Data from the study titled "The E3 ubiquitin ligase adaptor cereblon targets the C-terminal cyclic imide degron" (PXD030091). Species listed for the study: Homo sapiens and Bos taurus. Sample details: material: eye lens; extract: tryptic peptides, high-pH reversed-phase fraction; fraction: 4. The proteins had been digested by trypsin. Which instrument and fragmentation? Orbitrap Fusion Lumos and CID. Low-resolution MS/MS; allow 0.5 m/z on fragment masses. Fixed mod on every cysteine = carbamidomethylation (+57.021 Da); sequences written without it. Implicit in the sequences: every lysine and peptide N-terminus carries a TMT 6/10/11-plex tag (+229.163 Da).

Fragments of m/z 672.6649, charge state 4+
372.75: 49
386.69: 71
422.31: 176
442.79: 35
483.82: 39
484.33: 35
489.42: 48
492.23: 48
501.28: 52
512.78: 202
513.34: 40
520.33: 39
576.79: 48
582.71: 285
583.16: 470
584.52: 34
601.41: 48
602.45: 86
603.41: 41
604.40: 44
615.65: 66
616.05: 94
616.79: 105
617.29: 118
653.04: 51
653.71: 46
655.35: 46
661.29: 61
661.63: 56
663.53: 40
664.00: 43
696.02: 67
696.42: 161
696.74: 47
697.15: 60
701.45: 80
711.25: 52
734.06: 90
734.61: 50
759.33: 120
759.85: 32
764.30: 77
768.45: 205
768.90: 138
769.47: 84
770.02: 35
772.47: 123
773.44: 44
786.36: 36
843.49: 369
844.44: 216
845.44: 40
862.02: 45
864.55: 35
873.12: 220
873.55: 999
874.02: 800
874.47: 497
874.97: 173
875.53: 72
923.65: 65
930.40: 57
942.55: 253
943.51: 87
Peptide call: LQSDVAVPIPKDHQVLIK
Posterior probability: 0.99
Precursor error: -1.8 ppm | Share of listed intensity explained: 47% | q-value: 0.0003 | Protein: Zeta-crystallin (CRYZ, O97764) | Residues: 24-41 | Organism: Bos taurus | Measured neutral mass: 2686.630 Da
Assigned peaks: 489.42 y2 | 602.45 y3 | 701.45 y4 | 768.45 y9^2+ | 512.78 y9^3+ | 873.55 y11^2+ | 583.16 y11^3+ | 616.05 y12^3+ | 772.47 b5 | 843.49 b6 | 422.31 b6^2+ | 942.55 b7 | 696.42 b15^3+ | 655.35 b4-H2O | 734.06 b16^3+ or y16-H2O^3+ | 603.41 y3 isotope | 773.44 b5 isotope | 844.44 b6 isotope | 943.51 b7 isotope